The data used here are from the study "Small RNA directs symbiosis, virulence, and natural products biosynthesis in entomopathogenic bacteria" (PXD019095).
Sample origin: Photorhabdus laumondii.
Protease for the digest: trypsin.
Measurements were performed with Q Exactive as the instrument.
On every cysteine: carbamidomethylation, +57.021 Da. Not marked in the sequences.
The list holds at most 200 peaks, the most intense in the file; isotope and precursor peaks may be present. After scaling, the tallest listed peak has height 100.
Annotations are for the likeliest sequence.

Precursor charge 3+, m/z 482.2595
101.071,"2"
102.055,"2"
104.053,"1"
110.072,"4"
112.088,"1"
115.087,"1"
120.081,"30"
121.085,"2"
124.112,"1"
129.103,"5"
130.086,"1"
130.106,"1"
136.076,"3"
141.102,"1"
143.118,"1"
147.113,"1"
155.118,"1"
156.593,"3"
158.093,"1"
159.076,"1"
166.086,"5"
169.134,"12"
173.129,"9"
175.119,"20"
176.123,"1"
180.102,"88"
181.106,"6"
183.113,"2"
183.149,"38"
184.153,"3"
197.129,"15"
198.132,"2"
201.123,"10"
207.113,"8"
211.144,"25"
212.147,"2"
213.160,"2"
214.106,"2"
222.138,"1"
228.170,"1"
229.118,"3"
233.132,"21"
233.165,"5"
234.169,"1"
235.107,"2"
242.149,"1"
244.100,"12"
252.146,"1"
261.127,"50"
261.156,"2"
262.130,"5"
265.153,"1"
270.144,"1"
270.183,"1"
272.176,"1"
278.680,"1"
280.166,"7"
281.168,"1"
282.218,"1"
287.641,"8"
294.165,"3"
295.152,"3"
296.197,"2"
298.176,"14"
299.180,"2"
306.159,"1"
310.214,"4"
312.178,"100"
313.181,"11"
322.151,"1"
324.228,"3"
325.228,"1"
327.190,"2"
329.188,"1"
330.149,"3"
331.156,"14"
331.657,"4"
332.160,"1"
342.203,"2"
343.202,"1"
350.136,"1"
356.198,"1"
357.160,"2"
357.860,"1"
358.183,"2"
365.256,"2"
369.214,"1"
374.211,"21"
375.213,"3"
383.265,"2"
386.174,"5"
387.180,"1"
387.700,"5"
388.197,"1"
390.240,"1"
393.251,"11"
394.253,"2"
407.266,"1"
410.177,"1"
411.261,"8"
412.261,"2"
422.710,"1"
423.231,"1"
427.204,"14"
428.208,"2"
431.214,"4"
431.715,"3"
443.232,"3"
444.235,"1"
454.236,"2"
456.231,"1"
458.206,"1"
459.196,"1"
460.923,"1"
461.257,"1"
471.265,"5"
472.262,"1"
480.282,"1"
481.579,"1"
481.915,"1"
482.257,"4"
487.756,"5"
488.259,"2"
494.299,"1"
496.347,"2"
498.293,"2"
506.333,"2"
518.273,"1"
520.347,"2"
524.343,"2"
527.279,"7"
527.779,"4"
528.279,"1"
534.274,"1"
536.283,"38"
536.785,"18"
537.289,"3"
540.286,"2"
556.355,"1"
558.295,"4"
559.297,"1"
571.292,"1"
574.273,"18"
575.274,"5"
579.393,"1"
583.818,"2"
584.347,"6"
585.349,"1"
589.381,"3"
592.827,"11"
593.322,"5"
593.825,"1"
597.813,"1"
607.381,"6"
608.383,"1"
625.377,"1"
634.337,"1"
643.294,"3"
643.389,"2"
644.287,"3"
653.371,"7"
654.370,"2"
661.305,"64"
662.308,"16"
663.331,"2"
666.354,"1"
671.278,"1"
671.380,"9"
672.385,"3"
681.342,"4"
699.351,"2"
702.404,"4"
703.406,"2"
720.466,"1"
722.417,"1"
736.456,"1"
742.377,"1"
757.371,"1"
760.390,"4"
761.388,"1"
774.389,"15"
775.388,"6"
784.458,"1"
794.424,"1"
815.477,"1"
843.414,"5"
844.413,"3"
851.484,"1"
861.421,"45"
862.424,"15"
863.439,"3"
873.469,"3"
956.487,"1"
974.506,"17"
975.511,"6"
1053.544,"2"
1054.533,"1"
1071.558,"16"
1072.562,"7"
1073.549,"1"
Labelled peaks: 175.119: y1 | 312.178: y2 | 156.593: y2 2+ | 427.204: y3 | 214.106: y3 2+ | 574.273: y4 | 287.641: y4 2+ | 661.305: y5 | 331.156: y5 2+ | 774.389: y6 | 387.700: y6 2+ | 861.421: y7 | 431.214: y7 2+ | 974.506: y8 | 487.756: y8 2+ | 1071.558: y9 | 536.283: y9 2+ | 357.860: y9 3+ | 592.827: y10 2+ | 261.127: b2 | 374.211: b3 | 471.265: b4 | 584.347: b5 | 671.380: b6 | 784.458: b7 | 158.093: y1-NH3 | 294.165: y2-H2O | 295.152: y2-NH3 | 410.177: y3-NH3 | 643.294: y5-H2O | 322.151: y5-H2O 2+ | 843.414: y7-H2O | 956.487: y8-H2O | 1053.544: y9-H2O | 1054.533: y9-NH3 | 527.279: y9-H2O 2+ | 583.818: y10-H2O 2+ | 197.129: b2-CH4SO | 310.214: b3-CH4SO | 356.198: b3-H2O | 407.266: b4-CH4SO | 520.347: b5-CH4SO | 607.381: b6-CH4SO | 653.371: b6-H2O | 720.466: b7-CH4SO | 233.132: a2 | 556.355: a5 | 643.389: a6 | 460.923: p-CH4SO 3+ | 482.257: p 3+ | 173.129: internal LS-CO | 183.113: internal LS-H2O | 183.149: internal LP-CO | 201.123: internal LS | 207.113: internal SF-CO | 211.144: internal LP | 235.107: internal SF | 280.166: internal PLS-H2O | 298.176: internal PLS | 324.228: internal LPL | 350.136: internal SFD | 358.183: internal M[Oxidation]LP | 411.261: internal LPLS | 498.293: internal PLSLS | 104.053: imm. M | 110.072: imm. H | 112.088: imm. R-NH3 | 120.081: imm. F | 121.085: imm. F iso1 | 176.123: y1 iso1 | 184.153: internal LP-CO iso1 | 198.132: b2-CH4SO iso1 | 212.147: internal LP iso1 | 262.130: b2 iso1 | 281.168: internal PLS-H2O iso1 | 299.180: internal PLS iso1 | 313.181: y2 iso1 | 325.228: internal LPL iso1 | 331.657: y5 2+ iso1 | 332.160: y5 2+ iso2 | 375.213: b3 iso1 | 388.197: y6 2+ iso1 | 412.261: internal LPLS iso1 | 428.208: y3 iso1 | 431.715: y7 2+ iso1 | 461.257: p-CH4SO 3+ iso1 | 472.262: b4 iso1 | 488.259: y8 2+ iso1 | 527.779: y9-H2O 2+ iso1 | 528.279: y9-H2O 2+ iso2 | 536.785: y9 2+ iso1 | 537.289: y9 2+ iso2 | 575.274: y4 iso1 | 585.349: b5 iso1 | 593.322: y10 2+ iso1 | 593.825: y10 2+ iso2 | 608.383: b6-CH4SO iso1 | 644.287: y5-H2O iso1 | 654.370: b6-H2O iso1 | 662.308: y5 iso1 | 672.385: b6 iso1 | 775.388: y6 iso1 | 844.413: y7-H2O iso1 | 862.424: y7 iso1 | 863.439: y7 iso2 | 975.511: y8 iso1 | 1072.562: y9 iso1 | 1073.549: y9 iso2
Top candidate: LM[Oxidation]LPLSLSFDHR (confidence 99%)
Matched intensity: 78% | Backbone bonds with an ion: 10 of 11 | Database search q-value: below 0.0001 | Protein: Acetyltransferase component of pyruvate dehydrogenase complex (aceF, A0A6L9JLF1) | Protein positions: 495-506 | Observed mass: 1443.757 Da